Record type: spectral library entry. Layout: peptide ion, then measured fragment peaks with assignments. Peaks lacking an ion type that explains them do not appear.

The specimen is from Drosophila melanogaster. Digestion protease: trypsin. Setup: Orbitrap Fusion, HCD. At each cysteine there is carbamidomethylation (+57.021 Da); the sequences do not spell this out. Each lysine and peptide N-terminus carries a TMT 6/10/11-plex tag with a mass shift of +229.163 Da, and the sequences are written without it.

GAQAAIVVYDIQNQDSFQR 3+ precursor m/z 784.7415
(1512.697,51) (y12)
(1413.640,75) (y11)
(1250.573,103) (y10)
(1217.666,62) (b10)
(1135.550,115) (y9)
(1022.462,125) (y8)
(1005.438,52) (y8-NH3)
(1004.457,41) (y8-H2O)
(939.581,121) (b8)
(894.406,175) (y7)
(877.380,40) (y7-NH3)
(840.512,345) (b7)
(812.520,39) (a7)
(780.364,73) (y6)
(763.335,32) (y6-NH3)
(741.445,832) (b6)
(713.450,86) (a6)
(652.305,101) (y5)
(628.361,999) (b5)
(600.367,112) (a5)
(557.324,369) (b4)
(537.277,322) (y4)
(529.328,47) (a4)
(486.286,184) (b3)
(450.246,72) (y3)
(378.166,84) (int. VYD)
(358.228,67) (b2)
(303.177,51) (y2)
(286.150,40) (y2-NH3)
(279.097,53) (int. YD)
(243.108,90) (int. QN)
(242.150,37) (int. IQ)
(230.169,154) (tag ion)
(199.144,49) (int. VV)
(175.119,245) (y1)
(171.149,64) (int. VV-CO)
(158.092,44) (y1-NH3)
(136.075,519) (imm(Y))
(120.081,78) (imm(F))
Est. probability: 0.99

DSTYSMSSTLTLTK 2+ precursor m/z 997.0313
(1302.612,67) (b10)
(1171.514,58) (b9-H2O)
(1001.450,73) (b7)
(914.408,77) (b6)
(783.371,111) (b5)
(696.338,63) (b4)
(691.455,110) (y4)
(590.407,151) (y3)
(533.277,181) (b3)
(515.271,67) (b3-H2O)
(477.324,212) (y2)
(432.228,118) (b2)
(376.275,301) (y1)
(345.197,209) (b1)
(230.169,999) (tag ion)
(136.076,103) (imm(Y))
Est. probability: 0.99

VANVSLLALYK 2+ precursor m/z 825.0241
(1320.806,161) (y10)
(1273.775,45) (b10)
(1249.770,79) (y9)
(1135.724,77) (y8)
(1110.707,171) (b9)
(1036.659,252) (y7)
(997.623,418) (b8)
(980.597,24) (b8-NH3)
(949.627,103) (y6)
(926.587,389) (b7)
(898.590,46) (a7)
(836.543,243) (y5)
(816.511,73) (parent-NH3 2+)
(816.018,35) (parent-H2O 2+)
(813.503,373) (b6)
(795.492,121) (b6-H2O)
(785.508,96) (a6)
(723.460,343) (y4)
(700.419,385) (b5)
(682.408,97) (b5-H2O)
(672.422,36) (a5)
(652.422,270) (y3)
(613.387,302) (b4)
(585.392,200) (a4)
(539.339,446) (y2)
(514.318,534) (b3)
(486.323,83) (a3)
(400.275,295) (b2)
(385.243,41) (int. SLLA)
(376.275,370) (y1)
(372.280,48) (a2)
(329.238,452) (b1)
(314.207,34) (int. SLL)
(301.243,353) (a1)
(298.212,25) (int. LLA)
(285.155,28) (int. ANV)
(230.170,999) (tag ion)
(201.123,30) (int. SL)
(186.087,29) (int. AN)
(136.076,78) (imm(Y))
Est. probability: 0.99